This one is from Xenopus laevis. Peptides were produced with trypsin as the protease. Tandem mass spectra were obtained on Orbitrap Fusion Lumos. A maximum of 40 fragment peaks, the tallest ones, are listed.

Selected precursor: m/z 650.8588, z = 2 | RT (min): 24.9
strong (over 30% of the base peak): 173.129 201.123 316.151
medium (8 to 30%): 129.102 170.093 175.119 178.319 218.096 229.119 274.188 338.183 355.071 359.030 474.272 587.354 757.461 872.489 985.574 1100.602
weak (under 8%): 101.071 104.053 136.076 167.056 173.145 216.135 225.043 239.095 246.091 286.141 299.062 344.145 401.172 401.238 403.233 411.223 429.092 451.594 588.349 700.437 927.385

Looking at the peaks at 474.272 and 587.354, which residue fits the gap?
The peaks are 113.082 apart, matching leucine or isoleucine (L/I) with residue mass 113.084.

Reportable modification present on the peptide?
No, there is none to report.

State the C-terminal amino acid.
R = arginine.

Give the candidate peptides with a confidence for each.
SLDLDGIIAEVR 0.99

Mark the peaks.
175.119 is y1 +R; 274.188 is y2 +V; 403.233 is y3 +E; 474.272 is y4 +A; 587.354 is y5 +I; 700.437 is y6 +I; 757.461 is y7 +G; 872.489 is y8 +D; 985.574 is y9 +L; 1100.602 is y10 +D; 201.123 is b2 +SL; 316.151 is b3 +D; 411.223 is b4-H2O; 173.129 is a2; 229.119 is internal LD; 286.141 is internal LDG; 344.145 is internal DLD; 401.172 is internal DLDG

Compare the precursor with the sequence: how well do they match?
Taking 650.8590 as the calculated m/z, the error equals -0.3 ppm.

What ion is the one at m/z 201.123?
The peak at m/z 201.123 belongs to b2, i.e. the first 2 residues (SL), charge 1+.